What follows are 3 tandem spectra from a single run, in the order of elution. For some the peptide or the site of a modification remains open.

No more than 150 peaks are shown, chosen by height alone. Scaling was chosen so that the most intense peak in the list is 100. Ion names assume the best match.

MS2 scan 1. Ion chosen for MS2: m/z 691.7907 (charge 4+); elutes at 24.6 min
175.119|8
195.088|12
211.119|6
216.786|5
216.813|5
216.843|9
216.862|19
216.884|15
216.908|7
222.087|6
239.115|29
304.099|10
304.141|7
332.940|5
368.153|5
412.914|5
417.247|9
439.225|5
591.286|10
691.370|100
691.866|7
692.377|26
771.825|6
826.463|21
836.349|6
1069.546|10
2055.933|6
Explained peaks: 175.119 (y1), 211.119 (a2), 239.115 (b2), 368.153 (b3), 417.247 (y3), 591.286 (y9 2+), 771.825 (y12 2+), 836.349 (y13 2+)
Interpretation: THETVHEEEEDMDSYQDRDLER selected as M+1
Estimated probability: 0.90

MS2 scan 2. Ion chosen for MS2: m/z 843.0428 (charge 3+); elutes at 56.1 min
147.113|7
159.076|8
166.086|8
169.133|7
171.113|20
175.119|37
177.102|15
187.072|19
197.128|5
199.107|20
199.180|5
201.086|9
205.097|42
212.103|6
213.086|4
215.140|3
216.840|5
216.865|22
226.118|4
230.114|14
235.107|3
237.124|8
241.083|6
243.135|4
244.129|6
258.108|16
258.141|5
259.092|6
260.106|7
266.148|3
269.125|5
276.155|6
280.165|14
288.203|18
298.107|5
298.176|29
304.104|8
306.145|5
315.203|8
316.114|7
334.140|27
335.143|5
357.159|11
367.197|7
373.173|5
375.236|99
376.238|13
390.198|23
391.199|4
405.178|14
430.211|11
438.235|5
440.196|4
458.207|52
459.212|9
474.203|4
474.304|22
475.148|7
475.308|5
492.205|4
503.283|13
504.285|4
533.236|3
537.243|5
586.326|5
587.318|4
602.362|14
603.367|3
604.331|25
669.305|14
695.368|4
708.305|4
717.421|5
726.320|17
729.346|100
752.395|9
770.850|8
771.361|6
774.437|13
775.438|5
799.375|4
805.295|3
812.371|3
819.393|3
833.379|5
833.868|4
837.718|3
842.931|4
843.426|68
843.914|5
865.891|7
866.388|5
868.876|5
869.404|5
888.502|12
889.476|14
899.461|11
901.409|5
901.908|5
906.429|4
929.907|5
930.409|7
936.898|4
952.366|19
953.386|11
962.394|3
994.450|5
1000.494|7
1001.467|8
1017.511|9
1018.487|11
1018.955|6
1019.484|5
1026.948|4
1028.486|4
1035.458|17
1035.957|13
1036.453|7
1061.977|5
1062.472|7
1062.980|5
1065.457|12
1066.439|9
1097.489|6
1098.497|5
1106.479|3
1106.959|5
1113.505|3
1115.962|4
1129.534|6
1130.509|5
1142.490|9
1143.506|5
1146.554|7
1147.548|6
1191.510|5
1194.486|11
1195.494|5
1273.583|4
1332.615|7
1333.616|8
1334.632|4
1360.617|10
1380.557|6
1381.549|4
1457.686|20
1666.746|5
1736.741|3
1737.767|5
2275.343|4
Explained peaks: 147.113 (y1), 226.118 (b2-H2O), 244.129 (b2), 258.141 (y2-H2O), 276.155 (y2), 373.173 (y3-NH3), 390.198 (y3), 391.199 (y3 iso1), 503.283 (y4), 504.285 (y4 iso1), 533.236 (b9 2+), 586.326 (y5-H2O), 604.331 (y5), 717.421 (y6), 774.437 (y7), 775.438 (y7 iso1), 805.295 (b7), 889.476 (y8), 952.366 (b8), 953.386 (b17-H2O 2+), 962.394 (b17 2+), 1000.494 (y9-H2O), 1001.467 (y9-NH3), 1065.457 (b9), 1129.534 (y10-H2O), 1130.509 (y10-NH3), 1142.490 (y20 2+), 1191.510 (y21-NH3 2+), 1194.486 (b10), 1195.494 (b10 iso1), 1333.616 (y12), 1380.557 (b12), 1381.549 (b12 iso1)
Interpretation: KDPM[Oxidation]DDSFLEGEEEN[Deamidated]GLTLNEK
Estimated probability: 0.60
Other contenders: KDP[Oxidation]MDDSFLEGEEEN[Deamidated]GLTLNEK, 0.35

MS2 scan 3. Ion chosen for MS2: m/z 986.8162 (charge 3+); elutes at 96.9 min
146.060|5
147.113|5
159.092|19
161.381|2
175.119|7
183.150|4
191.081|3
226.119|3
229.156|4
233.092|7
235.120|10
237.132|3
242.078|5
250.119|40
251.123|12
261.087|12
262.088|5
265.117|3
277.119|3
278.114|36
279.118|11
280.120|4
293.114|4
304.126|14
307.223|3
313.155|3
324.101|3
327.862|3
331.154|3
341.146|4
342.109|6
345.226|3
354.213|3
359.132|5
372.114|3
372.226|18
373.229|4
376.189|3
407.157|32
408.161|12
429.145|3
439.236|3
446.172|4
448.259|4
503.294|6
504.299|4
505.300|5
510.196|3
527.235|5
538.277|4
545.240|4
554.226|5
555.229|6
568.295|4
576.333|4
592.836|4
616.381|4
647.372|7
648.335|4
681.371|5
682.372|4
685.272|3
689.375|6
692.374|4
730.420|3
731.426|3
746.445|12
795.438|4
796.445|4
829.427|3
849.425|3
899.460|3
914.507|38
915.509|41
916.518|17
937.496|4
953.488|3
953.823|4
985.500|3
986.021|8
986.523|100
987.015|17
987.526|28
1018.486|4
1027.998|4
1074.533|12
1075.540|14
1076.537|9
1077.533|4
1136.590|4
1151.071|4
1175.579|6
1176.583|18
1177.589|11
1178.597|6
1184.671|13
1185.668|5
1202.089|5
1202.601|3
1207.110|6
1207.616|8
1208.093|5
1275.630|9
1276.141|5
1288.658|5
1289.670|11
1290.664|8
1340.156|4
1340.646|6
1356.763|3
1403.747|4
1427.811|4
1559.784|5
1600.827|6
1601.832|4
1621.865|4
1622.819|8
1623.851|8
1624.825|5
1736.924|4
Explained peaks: 147.113 (y1), 159.092 (W immonium), 359.132 (b3), 446.172 (b4), 505.300 (y5), 527.235 (b5-H2O), 545.240 (b5), 576.333 (y6), 592.836 (y12 2+), 647.372 (y7), 746.445 (y8), 1018.486 (y19-H2O 2+), 1184.671 (y12), 1185.668 (y12 iso1), 1207.110 (y22 2+), 1207.616 (y22 2+ iso1), 1559.784 (y15)
Interpretation: WGDSVLFVDLEHEDMPQNVVAATSGLK selected as M+1
Estimated probability: 0.90

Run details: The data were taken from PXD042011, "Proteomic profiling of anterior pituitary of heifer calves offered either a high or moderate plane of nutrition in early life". This sample is of Bos taurus origin. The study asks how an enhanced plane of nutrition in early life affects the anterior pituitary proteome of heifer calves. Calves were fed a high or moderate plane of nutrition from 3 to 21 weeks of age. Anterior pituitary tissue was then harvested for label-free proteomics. Conditions of this sample: material: anterior pituitary; treatment: high plane of nutrition; time: 21 weeks of age. enzyme=trypsin. Note that the data were acquired on Q Exactive HF with HCD fragmentation.